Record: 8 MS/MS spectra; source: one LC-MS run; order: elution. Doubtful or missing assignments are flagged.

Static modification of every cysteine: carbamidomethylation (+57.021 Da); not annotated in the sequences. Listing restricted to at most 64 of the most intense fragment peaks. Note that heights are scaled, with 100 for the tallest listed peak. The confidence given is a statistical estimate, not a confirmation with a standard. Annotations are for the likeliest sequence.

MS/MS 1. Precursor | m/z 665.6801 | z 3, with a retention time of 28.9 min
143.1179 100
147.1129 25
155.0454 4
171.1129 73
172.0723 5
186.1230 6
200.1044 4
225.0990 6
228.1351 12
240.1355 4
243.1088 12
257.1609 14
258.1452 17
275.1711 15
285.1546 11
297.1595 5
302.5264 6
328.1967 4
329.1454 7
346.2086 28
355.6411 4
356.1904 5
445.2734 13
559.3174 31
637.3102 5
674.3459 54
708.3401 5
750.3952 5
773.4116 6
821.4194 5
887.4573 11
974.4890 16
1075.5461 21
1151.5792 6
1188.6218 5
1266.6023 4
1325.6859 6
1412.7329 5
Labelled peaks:
147.11 → y1
275.17 → y2
346.21 → y3
445.27 → y4
559.32 → y5
674.35 → y6
773.41 → y7
887.46 → y8
974.49 → y9
1075.55 → y10
1188.62 → y11
1325.69 → y12
171.11 → b2
228.14 → b3
257.16 → y2-H2O
258.15 → y2-NH3
328.20 → y3-H2O
143.12 → a2
172.07 → internal-GN
200.10 → internal-AQ
225.10 → internal-SH
243.11 → internal-AGN
285.15 → internal-GNL
329.15 → internal-NVN[Deamidated]
356.19 → internal-NLQ
What it could be: {"VAGNLQSHLTSNVN[Deamidated]NVAQK": "85%", "VAGNLQSHLTSNVNN[Deamidated]VAQK": "10%"}
Localization is not certain.
Elemental formula: C83H139N27O30
Share of listed intensity explained: 89%
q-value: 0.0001
Observed mass: 1994.018 Da

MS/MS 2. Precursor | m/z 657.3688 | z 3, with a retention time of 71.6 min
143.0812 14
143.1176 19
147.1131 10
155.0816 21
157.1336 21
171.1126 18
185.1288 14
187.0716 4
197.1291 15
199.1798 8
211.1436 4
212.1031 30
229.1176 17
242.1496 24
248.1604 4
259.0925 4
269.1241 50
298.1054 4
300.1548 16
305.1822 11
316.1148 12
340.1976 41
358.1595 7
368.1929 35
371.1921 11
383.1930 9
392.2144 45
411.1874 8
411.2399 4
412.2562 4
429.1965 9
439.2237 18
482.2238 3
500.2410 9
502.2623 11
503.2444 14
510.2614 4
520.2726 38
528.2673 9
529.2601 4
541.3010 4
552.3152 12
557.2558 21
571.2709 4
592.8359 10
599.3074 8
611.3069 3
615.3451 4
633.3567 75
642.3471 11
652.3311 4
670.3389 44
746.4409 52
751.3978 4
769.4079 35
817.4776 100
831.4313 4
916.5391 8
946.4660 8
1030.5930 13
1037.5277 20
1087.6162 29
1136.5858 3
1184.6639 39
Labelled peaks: none
What it could be: none found
Observed mass: 1969.085 Da

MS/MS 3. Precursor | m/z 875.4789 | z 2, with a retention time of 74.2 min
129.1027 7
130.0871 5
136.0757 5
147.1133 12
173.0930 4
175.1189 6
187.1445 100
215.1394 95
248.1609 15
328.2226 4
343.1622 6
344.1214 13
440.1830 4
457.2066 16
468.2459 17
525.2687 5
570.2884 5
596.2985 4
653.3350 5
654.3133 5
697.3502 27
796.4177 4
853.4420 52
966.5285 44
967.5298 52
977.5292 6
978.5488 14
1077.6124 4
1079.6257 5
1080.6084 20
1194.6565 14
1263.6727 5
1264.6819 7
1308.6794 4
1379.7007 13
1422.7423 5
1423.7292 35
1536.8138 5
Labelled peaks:
147.11 → y1
248.16 → y2
468.25 → y4
596.30 → y5
697.35 → y6
796.42 → y7
853.44 → y8
966.53 → y9
1079.63 → y10
1194.66 → y11
1308.68 → y12
1422.74 → y13
215.14 → b2
328.22 → b3
129.10 → y1-H2O
130.09 → y1-NH3
653.34 → b6-H2O
654.31 → b6-NH3
1264.68 → b12-H2O
187.14 → a2
343.16 → internal-NN[Deamidated]I
344.12 → internal-NNN[Deamidated]
457.21 → internal-INNN[Deamidated]
136.08 → immonium Y
967.53 → y9 M+1
What it could be: {"TLINNN[Deamidated]IIGVTQGYTK": "85%", "TLINN[Deamidated]NIIGVTQGYTK": "10%"}
Localization is not certain.
Elemental formula: C77H128N20O26
Share of listed intensity explained: 81%
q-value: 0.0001
Observed mass: 1748.943 Da

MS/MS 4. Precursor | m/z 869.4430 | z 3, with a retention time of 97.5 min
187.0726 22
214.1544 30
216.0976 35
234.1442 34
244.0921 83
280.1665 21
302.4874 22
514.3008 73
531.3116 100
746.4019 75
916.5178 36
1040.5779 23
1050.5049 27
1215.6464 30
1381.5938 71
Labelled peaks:
234.14 → y2
531.31 → y5
746.40 → y7
1215.65 → y12
187.07 → internal-EG
216.10 → internal-SQ
What it could be: {"TTEGETGTSVSQIVADLGISQPTVSK at M+1": "50%", "TTEGETGTSVSQ[Deamidated]IVADLGISQPTVSK": "10%"}
The extra dalton could be deamidation or an isotope peak.
Observed mass: 2605.307 Da (M+1 peak)

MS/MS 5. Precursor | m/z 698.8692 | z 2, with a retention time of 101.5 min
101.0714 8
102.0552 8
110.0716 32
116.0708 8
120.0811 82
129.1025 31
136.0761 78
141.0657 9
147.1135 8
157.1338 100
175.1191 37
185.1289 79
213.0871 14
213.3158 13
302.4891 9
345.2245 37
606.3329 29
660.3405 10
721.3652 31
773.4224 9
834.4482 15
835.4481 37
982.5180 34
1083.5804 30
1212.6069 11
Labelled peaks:
175.12 → y1
606.33 → y5
721.37 → y6
834.45 → y7
185.13 → b2
157.13 → a2
102.06 → immonium E
120.08 → immonium F
835.45 → y7 M+1
What it could be: {"ALETFLDFVNAR at M+1": "90%"}
Elemental formula: C64H98N16O19
Share of listed intensity explained: 55%
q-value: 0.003
Observed mass: 1395.724 Da (M+1 peak)

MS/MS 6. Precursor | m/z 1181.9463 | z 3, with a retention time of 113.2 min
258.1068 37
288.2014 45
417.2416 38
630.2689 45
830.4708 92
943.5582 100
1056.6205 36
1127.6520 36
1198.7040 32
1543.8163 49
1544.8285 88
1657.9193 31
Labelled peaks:
288.20 → y2
417.24 → y3
830.47 → y7
943.56 → y8
1056.62 → y9
1127.65 → y10
1198.70 → y11
1543.82 → y14
630.27 → b7
258.11 → internal-EQ
1544.83 → y14 M+1
What it could be: {"ADSVDAALAASAGDKSVEQVISEEAAIIGEKVELR at M+2": "55%", "ADSVDAALAASAGDKSVEQ[Deamidated]VISEEAAIIGEKVELR at M+1": "5%"}
The extra dalton could be deamidation or an isotope peak.
Observed mass: 3542.817 Da (M+2 peak)

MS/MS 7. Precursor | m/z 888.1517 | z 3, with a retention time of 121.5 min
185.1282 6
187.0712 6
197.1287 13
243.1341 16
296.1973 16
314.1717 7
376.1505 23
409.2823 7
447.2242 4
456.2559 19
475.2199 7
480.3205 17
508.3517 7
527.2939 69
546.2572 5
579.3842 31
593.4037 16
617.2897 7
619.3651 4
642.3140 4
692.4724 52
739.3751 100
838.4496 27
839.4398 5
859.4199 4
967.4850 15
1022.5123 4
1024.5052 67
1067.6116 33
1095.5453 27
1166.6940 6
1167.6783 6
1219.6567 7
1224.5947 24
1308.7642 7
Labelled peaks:
456.26 → y4
527.29 → y5
197.13 → b2
296.20 → b3
508.35 → b5
579.38 → b6
692.47 → b7
1067.61 → b10
1166.69 → b11
1308.76 → b13
314.17 → internal-ALE
376.15 → internal-PYD
409.28 → internal-PVVL
475.22 → internal-PYDV
480.32 → internal-PVVLA
546.26 → internal-PYDVA
593.40 → internal-PVVLAI
617.29 → internal-PYDVAA
What it could be: {"VPVVLAIPYDVAALEAGEVPEAPSPR at M+3": "90%"}
Elemental formula: C122H195N29O37
Share of listed intensity explained: 51%
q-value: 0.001
Observed mass: 2661.433 Da (M+3 peak)

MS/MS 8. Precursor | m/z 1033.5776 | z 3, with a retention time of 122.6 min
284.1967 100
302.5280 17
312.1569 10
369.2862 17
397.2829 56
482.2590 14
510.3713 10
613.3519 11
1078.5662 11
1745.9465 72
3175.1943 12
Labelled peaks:
1745.95 → y16
284.20 → b3
397.28 → b4
510.37 → b5
369.29 → a4
What it could be: {"LGLLISEIAQQSVPVGSLDVTLFRDDLAK at M+1": "60%"}
Observed mass: 3097.711 Da (M+1 peak)

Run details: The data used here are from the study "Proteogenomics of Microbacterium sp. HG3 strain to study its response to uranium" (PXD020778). The sample was sourced from Microbacterium sp. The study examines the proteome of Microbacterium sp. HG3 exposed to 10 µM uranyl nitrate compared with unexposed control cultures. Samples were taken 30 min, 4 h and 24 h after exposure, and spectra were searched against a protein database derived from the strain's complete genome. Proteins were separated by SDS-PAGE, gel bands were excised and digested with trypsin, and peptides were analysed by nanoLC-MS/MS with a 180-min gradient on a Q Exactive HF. Recorded for this sample: strain: HG3. enzyme=trypsin. MS used: Q Exactive HF.